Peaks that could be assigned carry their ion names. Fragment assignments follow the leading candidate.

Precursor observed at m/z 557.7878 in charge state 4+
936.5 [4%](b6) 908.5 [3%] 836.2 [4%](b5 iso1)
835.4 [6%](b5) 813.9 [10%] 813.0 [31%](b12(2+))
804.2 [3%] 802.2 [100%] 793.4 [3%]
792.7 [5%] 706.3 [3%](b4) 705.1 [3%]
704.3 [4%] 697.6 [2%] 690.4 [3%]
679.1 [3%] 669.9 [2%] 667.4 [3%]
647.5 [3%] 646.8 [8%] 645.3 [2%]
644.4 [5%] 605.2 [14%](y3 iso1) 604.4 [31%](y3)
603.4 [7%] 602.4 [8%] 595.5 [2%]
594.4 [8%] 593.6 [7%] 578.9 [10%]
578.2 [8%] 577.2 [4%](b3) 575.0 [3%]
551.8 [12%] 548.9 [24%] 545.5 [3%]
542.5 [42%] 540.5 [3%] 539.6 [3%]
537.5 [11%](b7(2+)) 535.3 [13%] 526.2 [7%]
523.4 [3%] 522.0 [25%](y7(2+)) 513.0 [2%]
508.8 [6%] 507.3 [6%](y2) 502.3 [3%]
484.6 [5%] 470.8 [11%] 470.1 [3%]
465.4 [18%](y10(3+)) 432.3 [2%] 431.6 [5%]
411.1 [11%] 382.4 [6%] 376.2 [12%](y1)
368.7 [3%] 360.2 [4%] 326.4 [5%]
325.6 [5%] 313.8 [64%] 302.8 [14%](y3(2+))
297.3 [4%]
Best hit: [+229.1629]-EAFEETHLTSLDPMK[+229.1629] plus a sodium ion in place of a proton (+21.982 Da), site not determined (90%)
Observed mass: 2227.122 Da

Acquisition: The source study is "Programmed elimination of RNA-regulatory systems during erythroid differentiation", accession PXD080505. Species listed for the study: Homo sapiens and Mus musculus. Experimental condition: material: sorted blood reticulocytes; method: TMT multiplexed, SPS-MS3 with FAIMS; fraction: BPRP fraction 11. The peptides result from digestion with trypsin. Tandem mass spectra were obtained by CID. The fragment scans are low resolution (about ±0.5 m/z).